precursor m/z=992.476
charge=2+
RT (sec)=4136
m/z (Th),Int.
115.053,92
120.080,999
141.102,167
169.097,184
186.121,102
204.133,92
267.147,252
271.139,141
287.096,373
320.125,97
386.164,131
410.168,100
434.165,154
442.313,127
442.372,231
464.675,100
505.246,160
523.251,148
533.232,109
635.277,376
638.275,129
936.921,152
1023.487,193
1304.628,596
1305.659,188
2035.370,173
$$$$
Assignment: FFDGNVPALSANLDSMTGK (high)
Modifications: none | Explained intensity: 72% | Backbone bonds with an ion: 6 of 18 | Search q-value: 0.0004 | Observed mass: 1982.937 Da
Labelled peaks: 120.080 imm F; 141.102 int PA-CO; 169.097 int PA; 186.121 y2-H2O; 204.133 y2; 267.147 a2; 271.139 int GNV; 287.096 int DGN; 320.125 int FDG; 386.164 int DGNV; 410.168 b3; 434.165 int FDGN; 505.246 y5-H2O; 523.251 y5; 638.275 y6; 1023.487 y10; 1304.628 y13

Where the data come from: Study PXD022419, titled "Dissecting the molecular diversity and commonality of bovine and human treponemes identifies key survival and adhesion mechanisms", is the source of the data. Sample details: material: cell pellet. The proteins had been digested by trypsin. Instrument for these spectra: Q Exactive.